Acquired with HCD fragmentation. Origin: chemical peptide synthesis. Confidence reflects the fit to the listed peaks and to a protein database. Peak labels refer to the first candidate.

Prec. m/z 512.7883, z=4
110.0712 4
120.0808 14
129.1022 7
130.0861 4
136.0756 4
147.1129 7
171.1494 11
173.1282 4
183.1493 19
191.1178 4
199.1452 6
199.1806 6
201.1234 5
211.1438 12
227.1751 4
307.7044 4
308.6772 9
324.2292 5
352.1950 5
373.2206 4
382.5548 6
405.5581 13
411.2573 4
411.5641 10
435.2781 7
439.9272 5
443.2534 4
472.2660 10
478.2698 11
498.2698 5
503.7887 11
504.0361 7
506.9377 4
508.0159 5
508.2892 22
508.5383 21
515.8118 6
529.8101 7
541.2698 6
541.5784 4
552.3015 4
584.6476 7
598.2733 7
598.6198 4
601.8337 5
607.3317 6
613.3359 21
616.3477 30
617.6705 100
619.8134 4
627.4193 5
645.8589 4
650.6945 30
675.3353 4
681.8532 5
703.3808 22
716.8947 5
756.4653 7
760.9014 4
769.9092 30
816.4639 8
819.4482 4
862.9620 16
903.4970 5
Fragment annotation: H immonium = 110.0712, y1-H2O+ = 129.1022, y1-NH3+ = 130.0861, y1+ = 147.1129, internal LS-CO = 173.1282, a2+ = 183.1493, internal LL-CO = 199.1806, internal LS = 201.1234, b2+ = 211.1438, internal LL = 227.1751, y5++ = 308.6772, b3+ = 324.2292, y6++ = 352.1950, b11+++ = 382.5548, b4+ = 411.2573, b12+++ = 411.5641, y8-H2O++ = 443.2534, b14+++ = 478.2698, prec-H2O++++ = 508.2892, prec-NH3++++ = 508.5383, b10++ = 529.8101, y17+++ = 613.3359, y5+ = 616.3477, y6+ = 703.3808, b14++ = 716.8947, y14-H2O++ = 760.9014, y14++ = 769.9092, y7+ = 816.4639, y15++ = 819.4482, y16++ = 862.9620, y8+ = 903.4970
Leading candidate: PLLSVPARSHSSLSPC[Carbamidomethyl]VLK (confidence 99%)
Modifications: carbamidomethylation on C16; Calculated mass: 2047.1248 Da; Error: -0.4 ppm; Matched intensity: 50%; Bonds covered: 10 of 18; Measured neutral mass: 2047.124 Da; Residues whose order the peaks leave open: P1-L2, P6-H10, P15-L18